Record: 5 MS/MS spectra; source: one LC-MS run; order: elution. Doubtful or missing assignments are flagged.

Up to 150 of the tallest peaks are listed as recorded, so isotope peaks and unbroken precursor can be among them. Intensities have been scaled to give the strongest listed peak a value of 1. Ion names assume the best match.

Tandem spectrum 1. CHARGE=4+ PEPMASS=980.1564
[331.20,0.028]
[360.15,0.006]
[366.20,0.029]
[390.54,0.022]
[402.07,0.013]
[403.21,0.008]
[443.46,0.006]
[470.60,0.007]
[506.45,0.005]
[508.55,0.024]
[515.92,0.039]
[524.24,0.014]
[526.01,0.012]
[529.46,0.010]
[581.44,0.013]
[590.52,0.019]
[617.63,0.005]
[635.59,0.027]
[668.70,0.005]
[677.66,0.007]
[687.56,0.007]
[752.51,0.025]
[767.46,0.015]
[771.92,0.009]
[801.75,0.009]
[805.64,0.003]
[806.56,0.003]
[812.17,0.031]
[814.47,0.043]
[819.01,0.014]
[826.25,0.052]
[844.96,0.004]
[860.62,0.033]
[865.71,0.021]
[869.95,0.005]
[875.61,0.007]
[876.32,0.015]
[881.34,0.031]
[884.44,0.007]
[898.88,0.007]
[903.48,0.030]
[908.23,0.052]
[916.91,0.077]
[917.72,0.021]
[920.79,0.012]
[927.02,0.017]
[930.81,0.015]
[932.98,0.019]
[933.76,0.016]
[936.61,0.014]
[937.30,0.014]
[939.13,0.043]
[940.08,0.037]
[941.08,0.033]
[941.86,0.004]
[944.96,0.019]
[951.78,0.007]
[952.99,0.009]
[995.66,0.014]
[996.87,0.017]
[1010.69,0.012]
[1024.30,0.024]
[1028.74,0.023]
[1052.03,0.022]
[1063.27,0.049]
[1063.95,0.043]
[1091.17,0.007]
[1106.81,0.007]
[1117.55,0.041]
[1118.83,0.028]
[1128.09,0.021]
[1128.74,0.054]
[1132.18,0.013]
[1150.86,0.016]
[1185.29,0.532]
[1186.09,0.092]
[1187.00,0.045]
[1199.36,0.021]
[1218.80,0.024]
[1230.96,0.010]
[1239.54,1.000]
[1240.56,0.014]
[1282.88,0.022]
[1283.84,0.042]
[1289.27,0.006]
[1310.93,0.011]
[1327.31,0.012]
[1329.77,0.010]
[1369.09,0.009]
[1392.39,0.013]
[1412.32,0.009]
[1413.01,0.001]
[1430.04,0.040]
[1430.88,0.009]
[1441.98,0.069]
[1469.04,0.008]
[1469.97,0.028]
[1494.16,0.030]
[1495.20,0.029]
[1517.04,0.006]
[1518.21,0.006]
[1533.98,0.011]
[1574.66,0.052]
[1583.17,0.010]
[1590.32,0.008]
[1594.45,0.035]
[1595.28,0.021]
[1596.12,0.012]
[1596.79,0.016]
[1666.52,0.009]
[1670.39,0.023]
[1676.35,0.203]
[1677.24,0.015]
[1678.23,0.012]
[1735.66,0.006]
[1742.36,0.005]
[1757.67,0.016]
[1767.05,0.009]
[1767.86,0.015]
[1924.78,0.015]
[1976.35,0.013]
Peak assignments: nothing assigned
Sequences that fit: not identified

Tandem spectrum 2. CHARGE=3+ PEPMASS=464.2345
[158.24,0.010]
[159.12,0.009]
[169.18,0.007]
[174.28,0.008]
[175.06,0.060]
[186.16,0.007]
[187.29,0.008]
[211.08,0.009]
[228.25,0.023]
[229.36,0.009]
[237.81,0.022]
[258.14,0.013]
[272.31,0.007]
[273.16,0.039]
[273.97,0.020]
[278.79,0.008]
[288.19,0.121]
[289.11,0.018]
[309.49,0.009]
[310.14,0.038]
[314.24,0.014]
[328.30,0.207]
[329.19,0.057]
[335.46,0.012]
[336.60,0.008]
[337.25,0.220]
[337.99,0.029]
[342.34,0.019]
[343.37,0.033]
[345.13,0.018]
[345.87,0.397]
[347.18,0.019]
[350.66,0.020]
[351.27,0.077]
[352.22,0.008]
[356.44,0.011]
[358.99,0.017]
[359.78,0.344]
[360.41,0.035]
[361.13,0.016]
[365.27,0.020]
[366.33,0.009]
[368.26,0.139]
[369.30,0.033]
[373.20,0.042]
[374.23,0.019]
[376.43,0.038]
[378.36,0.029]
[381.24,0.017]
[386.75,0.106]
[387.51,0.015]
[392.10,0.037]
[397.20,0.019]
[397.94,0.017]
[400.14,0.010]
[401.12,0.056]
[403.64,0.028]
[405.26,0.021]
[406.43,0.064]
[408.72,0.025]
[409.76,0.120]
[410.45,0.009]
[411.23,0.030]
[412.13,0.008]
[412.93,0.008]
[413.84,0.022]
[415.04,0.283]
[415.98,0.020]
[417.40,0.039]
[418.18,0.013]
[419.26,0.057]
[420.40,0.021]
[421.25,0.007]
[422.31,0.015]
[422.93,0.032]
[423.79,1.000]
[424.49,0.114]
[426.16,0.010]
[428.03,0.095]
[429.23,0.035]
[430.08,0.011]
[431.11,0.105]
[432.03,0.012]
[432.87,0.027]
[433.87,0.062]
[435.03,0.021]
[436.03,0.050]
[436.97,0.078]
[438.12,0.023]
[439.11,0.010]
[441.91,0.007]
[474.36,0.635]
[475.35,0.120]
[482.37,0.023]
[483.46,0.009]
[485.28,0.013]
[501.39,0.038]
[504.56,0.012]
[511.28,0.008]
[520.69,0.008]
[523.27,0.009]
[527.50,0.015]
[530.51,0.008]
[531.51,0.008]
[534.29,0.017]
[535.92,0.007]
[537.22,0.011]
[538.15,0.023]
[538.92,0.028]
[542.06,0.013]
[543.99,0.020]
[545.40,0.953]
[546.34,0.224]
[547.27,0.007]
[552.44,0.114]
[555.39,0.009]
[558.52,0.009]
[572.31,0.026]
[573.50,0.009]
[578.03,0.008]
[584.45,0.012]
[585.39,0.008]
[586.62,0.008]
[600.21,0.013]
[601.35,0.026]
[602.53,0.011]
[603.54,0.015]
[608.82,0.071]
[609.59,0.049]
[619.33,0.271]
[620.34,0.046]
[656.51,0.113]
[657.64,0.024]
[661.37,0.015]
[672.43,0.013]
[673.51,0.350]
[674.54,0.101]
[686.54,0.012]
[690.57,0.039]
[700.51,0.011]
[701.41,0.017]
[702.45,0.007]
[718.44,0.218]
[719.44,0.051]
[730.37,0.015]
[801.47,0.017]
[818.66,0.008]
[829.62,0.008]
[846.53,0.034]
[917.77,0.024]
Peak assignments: nothing assigned
Sequences that fit: unassigned

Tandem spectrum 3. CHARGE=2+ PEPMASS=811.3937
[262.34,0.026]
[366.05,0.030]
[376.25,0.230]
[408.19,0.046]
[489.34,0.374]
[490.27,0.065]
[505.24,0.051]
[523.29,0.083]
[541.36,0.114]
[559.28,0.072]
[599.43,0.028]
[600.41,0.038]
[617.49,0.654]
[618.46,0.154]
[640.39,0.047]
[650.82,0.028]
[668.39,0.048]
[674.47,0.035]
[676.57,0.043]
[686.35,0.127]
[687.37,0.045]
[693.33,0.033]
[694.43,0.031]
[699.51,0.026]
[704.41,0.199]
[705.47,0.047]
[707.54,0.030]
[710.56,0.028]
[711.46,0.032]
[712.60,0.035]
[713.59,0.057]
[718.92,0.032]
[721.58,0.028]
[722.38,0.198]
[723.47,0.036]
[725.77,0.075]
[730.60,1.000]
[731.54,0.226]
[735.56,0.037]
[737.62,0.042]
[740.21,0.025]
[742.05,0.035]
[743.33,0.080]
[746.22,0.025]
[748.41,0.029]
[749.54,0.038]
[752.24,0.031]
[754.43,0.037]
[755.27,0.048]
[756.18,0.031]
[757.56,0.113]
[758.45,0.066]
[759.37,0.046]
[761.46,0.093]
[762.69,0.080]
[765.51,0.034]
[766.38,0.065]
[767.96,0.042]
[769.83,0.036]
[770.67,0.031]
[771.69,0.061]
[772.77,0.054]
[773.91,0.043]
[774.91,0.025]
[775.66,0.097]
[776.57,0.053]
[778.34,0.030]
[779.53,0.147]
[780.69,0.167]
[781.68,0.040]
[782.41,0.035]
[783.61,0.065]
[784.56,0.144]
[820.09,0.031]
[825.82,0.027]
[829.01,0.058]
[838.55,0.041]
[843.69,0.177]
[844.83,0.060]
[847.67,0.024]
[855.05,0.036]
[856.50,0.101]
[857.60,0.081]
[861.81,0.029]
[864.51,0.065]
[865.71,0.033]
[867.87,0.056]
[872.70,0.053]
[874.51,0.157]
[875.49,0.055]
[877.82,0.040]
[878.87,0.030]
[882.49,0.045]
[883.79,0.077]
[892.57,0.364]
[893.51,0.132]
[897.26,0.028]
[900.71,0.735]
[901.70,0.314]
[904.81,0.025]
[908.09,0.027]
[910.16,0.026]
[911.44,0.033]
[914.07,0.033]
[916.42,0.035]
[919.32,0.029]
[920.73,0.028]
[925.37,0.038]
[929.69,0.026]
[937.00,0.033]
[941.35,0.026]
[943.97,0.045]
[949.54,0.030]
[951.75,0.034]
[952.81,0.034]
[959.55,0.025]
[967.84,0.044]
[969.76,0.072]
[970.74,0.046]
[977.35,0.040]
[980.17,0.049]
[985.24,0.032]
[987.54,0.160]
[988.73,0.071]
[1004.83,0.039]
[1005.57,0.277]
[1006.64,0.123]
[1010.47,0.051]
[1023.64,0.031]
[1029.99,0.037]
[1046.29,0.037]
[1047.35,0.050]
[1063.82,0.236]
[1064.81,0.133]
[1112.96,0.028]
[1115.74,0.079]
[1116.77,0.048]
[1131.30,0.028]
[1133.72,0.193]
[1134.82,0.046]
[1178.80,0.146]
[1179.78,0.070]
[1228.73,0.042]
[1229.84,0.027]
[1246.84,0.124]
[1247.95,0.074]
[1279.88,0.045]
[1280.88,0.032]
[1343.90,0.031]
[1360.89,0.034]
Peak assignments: 617.49: b(5)-H2O, 489.34: b(4)-NH3, 987.54: y(8), 874.51: y(7), 856.50: y(7)-H2O, 988.73: y(8) M+1, 875.49: y(7) M+1, 748.41: b(6)
Sequences that fit:
1. NDFEELQKQLDSR (30%)

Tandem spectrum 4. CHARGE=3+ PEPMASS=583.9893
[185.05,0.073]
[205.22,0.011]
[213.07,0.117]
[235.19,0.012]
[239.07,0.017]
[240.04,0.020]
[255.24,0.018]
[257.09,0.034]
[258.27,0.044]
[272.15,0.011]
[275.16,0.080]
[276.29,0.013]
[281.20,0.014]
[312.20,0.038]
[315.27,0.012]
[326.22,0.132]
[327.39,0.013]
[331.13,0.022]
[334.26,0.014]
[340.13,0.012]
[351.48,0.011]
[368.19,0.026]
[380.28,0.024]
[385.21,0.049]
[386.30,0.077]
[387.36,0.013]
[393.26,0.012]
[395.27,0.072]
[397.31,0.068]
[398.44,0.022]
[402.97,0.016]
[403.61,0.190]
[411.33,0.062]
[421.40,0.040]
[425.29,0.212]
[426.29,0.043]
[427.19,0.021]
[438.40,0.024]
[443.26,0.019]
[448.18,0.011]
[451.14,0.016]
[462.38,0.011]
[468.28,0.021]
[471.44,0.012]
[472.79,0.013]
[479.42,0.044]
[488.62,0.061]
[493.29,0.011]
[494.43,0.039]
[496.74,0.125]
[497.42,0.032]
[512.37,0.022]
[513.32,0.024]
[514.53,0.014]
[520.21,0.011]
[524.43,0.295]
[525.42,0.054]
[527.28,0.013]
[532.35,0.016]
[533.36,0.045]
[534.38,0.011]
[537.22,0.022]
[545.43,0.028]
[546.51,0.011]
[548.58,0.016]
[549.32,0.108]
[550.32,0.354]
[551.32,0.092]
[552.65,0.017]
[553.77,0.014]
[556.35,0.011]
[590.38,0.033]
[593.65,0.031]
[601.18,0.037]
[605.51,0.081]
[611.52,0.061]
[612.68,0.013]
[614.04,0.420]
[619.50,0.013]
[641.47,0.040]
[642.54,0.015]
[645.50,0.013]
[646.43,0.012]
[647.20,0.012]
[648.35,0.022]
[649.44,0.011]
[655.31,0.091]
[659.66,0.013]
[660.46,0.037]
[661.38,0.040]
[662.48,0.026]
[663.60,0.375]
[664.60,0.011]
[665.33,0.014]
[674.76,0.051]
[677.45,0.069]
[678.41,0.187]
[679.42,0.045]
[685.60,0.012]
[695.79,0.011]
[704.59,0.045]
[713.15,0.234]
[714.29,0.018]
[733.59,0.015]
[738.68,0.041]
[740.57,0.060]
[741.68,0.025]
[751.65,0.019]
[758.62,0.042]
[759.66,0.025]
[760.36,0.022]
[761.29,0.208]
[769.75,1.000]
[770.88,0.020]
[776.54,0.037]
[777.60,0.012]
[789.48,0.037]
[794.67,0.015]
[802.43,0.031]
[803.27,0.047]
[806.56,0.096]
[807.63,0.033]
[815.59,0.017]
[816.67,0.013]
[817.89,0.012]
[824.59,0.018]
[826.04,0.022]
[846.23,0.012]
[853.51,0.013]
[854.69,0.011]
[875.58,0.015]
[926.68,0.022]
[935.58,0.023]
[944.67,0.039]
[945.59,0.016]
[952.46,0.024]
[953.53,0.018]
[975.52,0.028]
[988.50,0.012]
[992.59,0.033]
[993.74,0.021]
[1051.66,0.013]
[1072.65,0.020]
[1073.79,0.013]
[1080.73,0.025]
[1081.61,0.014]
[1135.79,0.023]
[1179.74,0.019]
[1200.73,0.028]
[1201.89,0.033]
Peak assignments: nothing assigned
Sequences that fit: unknown

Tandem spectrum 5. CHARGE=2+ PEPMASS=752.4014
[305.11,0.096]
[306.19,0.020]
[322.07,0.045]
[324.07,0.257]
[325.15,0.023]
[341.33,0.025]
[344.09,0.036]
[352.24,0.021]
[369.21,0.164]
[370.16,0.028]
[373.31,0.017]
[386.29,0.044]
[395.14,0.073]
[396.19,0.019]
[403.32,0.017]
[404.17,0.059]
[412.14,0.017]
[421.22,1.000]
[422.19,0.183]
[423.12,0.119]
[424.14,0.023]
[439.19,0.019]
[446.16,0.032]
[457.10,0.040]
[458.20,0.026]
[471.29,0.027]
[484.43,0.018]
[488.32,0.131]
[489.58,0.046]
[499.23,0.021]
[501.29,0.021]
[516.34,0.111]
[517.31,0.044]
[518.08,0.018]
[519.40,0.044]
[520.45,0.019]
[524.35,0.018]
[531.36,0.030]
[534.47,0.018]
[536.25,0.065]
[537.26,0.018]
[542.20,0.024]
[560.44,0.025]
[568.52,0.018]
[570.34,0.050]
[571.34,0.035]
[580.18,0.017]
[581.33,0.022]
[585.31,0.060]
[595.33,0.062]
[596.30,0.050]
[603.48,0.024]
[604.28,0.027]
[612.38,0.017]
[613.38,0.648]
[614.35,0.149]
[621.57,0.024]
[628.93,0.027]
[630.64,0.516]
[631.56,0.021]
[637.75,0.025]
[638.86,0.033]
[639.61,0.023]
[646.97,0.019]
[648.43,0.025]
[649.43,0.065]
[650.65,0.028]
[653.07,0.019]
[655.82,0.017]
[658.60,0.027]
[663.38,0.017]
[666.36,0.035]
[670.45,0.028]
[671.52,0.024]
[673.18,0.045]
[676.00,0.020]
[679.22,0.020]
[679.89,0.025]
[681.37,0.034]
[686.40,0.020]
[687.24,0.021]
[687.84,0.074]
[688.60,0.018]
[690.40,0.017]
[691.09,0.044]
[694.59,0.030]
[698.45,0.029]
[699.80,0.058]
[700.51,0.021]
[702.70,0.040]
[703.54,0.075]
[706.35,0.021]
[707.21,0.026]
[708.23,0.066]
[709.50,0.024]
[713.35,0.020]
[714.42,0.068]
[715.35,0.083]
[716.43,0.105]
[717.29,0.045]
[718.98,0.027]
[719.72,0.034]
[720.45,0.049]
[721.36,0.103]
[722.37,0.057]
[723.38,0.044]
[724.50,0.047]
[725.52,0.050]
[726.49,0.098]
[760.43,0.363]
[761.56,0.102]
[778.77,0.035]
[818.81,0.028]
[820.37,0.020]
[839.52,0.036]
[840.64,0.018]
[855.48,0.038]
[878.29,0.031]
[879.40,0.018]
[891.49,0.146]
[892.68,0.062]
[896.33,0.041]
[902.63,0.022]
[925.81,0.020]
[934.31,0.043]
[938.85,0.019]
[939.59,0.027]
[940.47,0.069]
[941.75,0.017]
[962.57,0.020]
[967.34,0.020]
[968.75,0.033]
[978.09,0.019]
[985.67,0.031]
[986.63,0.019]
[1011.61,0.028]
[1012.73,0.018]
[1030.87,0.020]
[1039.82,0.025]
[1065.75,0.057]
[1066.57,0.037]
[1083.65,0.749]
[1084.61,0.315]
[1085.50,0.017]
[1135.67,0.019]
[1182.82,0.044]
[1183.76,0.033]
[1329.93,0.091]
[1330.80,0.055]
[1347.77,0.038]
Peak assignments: nothing assigned
Sequences that fit: unknown

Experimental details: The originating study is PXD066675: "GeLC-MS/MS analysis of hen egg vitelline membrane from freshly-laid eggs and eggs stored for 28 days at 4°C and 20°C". Sample source (organism): Gallus gallus. Freeze-dried vitelline membranes solubilised in SDS/β-mercaptoethanol, pooled, short SDS-PAGE concentration, in-gel trypsin digestion, C18 desalting; nanoLC (50 cm C18, 120 min gradient) on LTQ Orbitrap Velos Pro; XIC label-free quantification. Experimental condition: strain: Lohmann Tradition laying hens; material: egg vitelline membrane; time: 28 days storage; treatment: storage at 4 °C. Digested with trypsin. Spectra were acquired on LTQ Orbitrap Velos. Expect fragment mass errors of up to 0.5 m/z.